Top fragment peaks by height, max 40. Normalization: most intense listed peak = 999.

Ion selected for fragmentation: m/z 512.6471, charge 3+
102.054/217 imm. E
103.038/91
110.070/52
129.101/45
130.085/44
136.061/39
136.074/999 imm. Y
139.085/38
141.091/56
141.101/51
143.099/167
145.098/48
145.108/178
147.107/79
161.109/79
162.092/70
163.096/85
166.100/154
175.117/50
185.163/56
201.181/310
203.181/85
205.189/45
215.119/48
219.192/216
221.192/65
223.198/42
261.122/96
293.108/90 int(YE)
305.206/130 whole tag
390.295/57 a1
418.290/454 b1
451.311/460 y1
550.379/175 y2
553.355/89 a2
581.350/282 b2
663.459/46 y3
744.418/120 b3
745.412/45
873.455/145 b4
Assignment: [iTRAQ8plex]-LYYELVK[iTRAQ8plex]
Assignment confidence: very strong, 99%
Alternative assignments: none
Error: -1.7 ppm
Intensity explained: 58%
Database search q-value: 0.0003
From protein: Accessory gland protein Acp53Ea (Acp53Ea, O46199)
Species: Drosophila melanogaster
Measured neutral mass: 1534.919 Da
Order taken from the database: none

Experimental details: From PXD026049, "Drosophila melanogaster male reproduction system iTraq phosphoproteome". The biological material was derived from Drosophila melanogaster. Sample details: material: male reproductive system (testis, accessory gland, ejaculatory duct, ejaculatory bulb); extract: TiO2 phosphopeptide enrichment; mixed conditions: Wolbachia wMel-infected and uninfected males, 3 replicates each. Cleaved with trypsin. MS2 spectra: HCD, acquired on Q Exactive HF.